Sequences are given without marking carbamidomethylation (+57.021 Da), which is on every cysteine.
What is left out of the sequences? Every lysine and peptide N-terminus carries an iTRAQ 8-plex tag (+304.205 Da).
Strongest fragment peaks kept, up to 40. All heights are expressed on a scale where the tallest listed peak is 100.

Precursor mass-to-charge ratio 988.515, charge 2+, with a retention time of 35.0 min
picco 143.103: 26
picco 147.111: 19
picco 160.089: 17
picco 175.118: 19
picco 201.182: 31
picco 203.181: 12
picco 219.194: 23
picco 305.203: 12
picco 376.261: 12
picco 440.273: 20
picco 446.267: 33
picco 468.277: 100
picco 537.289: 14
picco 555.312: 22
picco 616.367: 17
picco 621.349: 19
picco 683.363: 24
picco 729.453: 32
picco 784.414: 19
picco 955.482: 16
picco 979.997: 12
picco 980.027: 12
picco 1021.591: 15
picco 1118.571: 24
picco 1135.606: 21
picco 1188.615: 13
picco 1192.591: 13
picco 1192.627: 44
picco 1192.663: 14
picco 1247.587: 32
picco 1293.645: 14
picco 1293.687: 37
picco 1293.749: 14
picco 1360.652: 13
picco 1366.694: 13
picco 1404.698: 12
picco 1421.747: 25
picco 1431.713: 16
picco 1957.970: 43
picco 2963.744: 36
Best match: YSQTGNYELAVALSR
Confidence: 99%
Other contenders: -
Modified residues: only the fixed ones
Elemental formula: C80[13C]7H138N23[15N]O28
Calculated monoisotopic mass: 1975.0318 Da
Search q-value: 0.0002
Protein: Dolichyl-diphosphooligosaccharide--protein glycosyltransferase 48 kDa subunit (Ddost, O54734)
Residues: 268-282
Taxon: Mus musculus
Measured neutral mass: 1975.015 Da
Fragment ions: 175.118 y1, 440.273 a1, 446.267 y4, 468.277 b1, 537.289 b2-H2O, 555.312 b2, 616.367 y6, 683.363 b3, 729.453 y7, 784.414 b4, 955.482 b6, 979.997 precursor-NH3 2+, 1118.571 y10-NH3, 1135.606 y10, 1192.627 y11, 1247.587 b8, 1293.687 y12, 1360.652 b9, 1404.698 y13-NH3, 1421.747 y13, 1431.713 b10

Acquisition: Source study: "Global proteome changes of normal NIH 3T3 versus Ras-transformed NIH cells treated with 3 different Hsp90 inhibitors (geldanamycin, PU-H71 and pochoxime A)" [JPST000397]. Taxonomy: Mus musculus. Conditions of this sample: material: cultured fibroblast cells; time: 24 h treatment; medium: DMEM with 10% fetal bovine serum; mixed in run: normal NIH-3T3 and Ras-transformed NIH-3T3 cells treated with vehicle (DMSO), geldanamycin, PU-H71 or pochoxime A. Peptides were generated by digestion with trypsin. Acquisition was done on TripleTOF 5600.